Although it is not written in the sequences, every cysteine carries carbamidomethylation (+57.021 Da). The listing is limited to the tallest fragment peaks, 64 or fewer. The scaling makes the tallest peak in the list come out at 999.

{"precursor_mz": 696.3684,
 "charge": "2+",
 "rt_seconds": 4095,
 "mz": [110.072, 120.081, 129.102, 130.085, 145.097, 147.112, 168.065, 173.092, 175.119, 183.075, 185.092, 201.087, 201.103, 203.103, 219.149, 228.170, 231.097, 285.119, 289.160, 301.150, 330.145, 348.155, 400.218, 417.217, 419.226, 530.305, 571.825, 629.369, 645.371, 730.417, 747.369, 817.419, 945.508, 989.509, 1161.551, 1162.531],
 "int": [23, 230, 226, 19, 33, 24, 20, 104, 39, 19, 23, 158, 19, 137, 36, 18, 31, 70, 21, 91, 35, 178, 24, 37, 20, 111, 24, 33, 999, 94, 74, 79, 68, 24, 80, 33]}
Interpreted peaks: immonium F at 120.081, a2 at 173.092, y1 at 175.119, b2-18 at 183.075, b2 at 201.087, int. VK at 228.170, int. KGD at 301.150, b3-18 at 330.145, b3 at 348.155, int. VKGD at 400.218, y4-18 at 530.305, y5 at 645.371, b7 at 747.369, y7 at 817.419, y8 at 945.508
Peptide call: EAFVKGDPPIYR (confidence 0.99)
Mods: none
Formula: C65H98N16O18
Monoisotopic mass: 1390.7245 Da
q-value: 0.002
Precursor neutral mass: 1390.722 Da

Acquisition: The protease here was trypsin. Recorded on Q Exactive Plus.